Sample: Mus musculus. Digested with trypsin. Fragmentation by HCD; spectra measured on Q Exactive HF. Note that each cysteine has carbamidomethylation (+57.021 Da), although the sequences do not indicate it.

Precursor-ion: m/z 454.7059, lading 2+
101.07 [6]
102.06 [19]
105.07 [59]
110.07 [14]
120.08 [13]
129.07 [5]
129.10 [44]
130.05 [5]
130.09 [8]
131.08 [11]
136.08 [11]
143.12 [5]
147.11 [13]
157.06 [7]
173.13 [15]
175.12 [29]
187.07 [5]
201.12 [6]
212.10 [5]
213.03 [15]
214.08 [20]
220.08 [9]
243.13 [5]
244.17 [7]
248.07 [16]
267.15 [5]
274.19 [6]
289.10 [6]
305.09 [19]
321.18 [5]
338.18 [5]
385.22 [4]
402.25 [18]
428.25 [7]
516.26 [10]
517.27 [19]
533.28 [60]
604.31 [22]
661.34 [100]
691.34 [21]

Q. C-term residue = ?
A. R (arginine).

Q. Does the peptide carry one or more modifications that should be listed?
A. No modification to report.

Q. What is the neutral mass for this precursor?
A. Computed: 907.397 Da. Method: (m/z − 1.00728) × 2.

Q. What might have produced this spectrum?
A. {"SCGAPNFR": "98%"}

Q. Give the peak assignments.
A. y(6) = 661.34, y(4) = 533.28, y(1) = 175.12, b(3) = 305.09, b(2) = 248.07, immonium F = 120.08, y(4)-NH3 = 516.26, a(2) = 220.08, internal CGA = 289.10, internal GA-CO = 101.07, internal GA = 129.07, y(4)(2+) = 267.15, internal PN = 212.10
Probably mixed in: LKGELESSDQVR [z=3] - y(2) = 274.19, y(3) = 402.25, b(4) = 428.25, y(4) = 517.27, y(6) = 691.34